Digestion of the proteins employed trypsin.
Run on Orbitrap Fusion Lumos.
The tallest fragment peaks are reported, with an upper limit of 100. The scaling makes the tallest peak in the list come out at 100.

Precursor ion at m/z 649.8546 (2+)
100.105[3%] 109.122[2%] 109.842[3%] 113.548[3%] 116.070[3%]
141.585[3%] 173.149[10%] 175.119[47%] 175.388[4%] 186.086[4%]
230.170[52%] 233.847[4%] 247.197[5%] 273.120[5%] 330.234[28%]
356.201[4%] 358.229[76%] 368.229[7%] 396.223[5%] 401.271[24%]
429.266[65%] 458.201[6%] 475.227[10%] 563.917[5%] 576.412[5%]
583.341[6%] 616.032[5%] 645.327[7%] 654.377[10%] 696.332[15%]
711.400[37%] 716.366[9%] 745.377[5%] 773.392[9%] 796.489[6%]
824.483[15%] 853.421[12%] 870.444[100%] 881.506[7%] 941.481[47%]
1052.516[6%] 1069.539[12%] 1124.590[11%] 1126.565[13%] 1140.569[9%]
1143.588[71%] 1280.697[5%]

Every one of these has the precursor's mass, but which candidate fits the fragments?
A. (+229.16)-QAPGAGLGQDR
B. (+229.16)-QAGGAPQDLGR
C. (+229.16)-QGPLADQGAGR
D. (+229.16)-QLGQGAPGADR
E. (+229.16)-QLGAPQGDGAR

Candidate A, (+229.16)-QAPGAGLGQDR. Match counts for b and y ions: 15 for A, 7 for B, 4 for C, 5 for D and 7 for E.

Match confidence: 0.99
Peak assignments: y1+ = 175.119; int(GQ) = 186.086; whole tag = 230.170; y2-NH3+ = 273.120; a1+ = 330.234; b1+ = 358.229; int(PGAGL) = 396.223; a2+ = 401.271; b2+ = 429.266; y4-NH3+ = 458.201; y4+ = 475.227; b4+ = 583.341; y6+ = 645.327; b5+ = 654.377; b6+ = 711.400; y7+ = 716.366; y8+ = 773.392; a7+ = 796.489; b7+ = 824.483; y9-NH3+ = 853.421; y9+ = 870.444; b8+ = 881.506; y10+ = 941.481; b10+ = 1124.590